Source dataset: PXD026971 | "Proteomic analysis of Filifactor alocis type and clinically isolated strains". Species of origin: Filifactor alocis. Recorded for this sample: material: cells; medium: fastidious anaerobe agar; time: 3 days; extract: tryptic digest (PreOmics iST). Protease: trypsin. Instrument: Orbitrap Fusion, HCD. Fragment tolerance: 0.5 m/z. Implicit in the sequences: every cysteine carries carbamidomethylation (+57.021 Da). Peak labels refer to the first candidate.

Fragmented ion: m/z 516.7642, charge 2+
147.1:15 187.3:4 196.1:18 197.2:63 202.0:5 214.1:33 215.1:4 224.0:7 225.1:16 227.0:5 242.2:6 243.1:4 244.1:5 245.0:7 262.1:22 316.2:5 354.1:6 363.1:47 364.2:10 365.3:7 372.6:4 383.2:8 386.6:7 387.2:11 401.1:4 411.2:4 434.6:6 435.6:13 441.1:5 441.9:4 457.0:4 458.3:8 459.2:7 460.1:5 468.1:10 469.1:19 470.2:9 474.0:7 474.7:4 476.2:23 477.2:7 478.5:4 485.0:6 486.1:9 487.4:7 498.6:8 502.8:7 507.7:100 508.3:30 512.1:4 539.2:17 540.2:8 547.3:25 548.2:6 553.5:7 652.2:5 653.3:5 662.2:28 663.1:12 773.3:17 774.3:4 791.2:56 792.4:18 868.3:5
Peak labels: 507.7: parent-H2O^2+, 791.2: y7, 363.1: y3, 214.1: a2, 662.2: y6, 547.3: y5, 476.2: y4, 262.1: y2, 469.1: b4-NH3, 792.4: y7 13C, 773.3: y7-H2O, 539.2: b5-H2O, 225.1: b2-NH3, 147.1: y1, 663.1: y6 13C, 387.2: y7-H2O^2+, 468.1: b4-H2O, 364.2: y3 13C, 486.1: b4, 477.2: y4 13C, 245.0: y2-NH3, 224.0: b2-H2O, 548.2: y5 13C, 354.1: b3-NH3, 242.2: b2, 244.1: y2-H2O, 868.3: b8-H2O, 652.2: b6-H2O
Likeliest peptide: QIEDAITDK (99%)
PTMs: none
Error: +0.3 ppm
Backbone bonds with an ion: 7 of 8
Taxon: Filifactor alocis
Residues whose order the peaks leave open: Q1-I2